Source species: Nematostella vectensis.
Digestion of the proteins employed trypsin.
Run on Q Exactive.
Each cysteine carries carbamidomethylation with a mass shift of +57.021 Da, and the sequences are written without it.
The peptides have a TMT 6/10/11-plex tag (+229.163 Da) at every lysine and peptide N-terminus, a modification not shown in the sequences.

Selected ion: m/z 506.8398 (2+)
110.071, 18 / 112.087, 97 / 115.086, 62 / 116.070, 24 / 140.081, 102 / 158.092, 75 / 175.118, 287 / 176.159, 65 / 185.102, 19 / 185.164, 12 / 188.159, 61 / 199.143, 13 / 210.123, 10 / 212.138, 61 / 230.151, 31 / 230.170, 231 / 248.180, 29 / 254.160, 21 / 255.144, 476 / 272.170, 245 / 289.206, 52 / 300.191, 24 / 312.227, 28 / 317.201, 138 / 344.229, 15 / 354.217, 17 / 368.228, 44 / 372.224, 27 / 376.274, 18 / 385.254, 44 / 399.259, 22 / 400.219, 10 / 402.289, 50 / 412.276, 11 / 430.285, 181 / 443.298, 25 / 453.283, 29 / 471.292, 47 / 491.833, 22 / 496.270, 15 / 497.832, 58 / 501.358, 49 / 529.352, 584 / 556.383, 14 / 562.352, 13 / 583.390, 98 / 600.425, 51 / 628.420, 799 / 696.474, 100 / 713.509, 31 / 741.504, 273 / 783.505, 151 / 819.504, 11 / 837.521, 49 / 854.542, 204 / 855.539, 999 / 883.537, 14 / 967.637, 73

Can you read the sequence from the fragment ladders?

A precursor at m/z 506.8398 with charge 2+ means a neutral mass of 1011.665 Da.

Reading the y ions from the C-terminus, with water plus a proton (19.018) as the start:
y1 175.118: +156.100 = R
y2 272.170: +97.052 = P
y3 385.254: +113.084 = L/I
y5 583.390: +198.136 = maybe V + V
y6 696.474: +113.084 = L/I
Beyond the last y ion, up to the whole peptide (MH+): 316.20 = S with the terminal +229.16

The b series is read from the N-terminus and starts from a proton (1.007):
b1 317.201: +316.194 = S with the terminal +229.16
b2 430.285: +113.084 = L/I
b3 529.352: +99.067 = V
b4 628.420: +99.068 = V
b5 741.504: +113.084 = L/I
The last b ion falls 253.16 short of MH+ minus water, which corresponds to perhaps P + R (order unknown)

It matches SLVVIPR, which is 1011.664 Da by calculation. The steps do not tell L from I, so the letters chosen there are not shown by the ladders.

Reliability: confident
Peak assignments: 112.087 is R-NH3 immonium, 158.092 is y1-NH3, 175.118 is y1, 199.143 is internal VV, 230.170 is tag ion, 254.160 is y2-H2O, 255.144 is y2-NH3, 272.170 is y2, 289.206 is a1, 312.227 is internal LVV, 317.201 is b1, 368.228 is y3-NH3, 385.254 is y3, 402.289 is a2, 412.276 is b2-H2O, 430.285 is b2, 497.832 is precursor-H2O++, 501.358 is a3, 529.352 is b3, 583.390 is y5, 600.425 is a4, 628.420 is b4, 696.474 is y6, 713.509 is a5, 741.504 is b5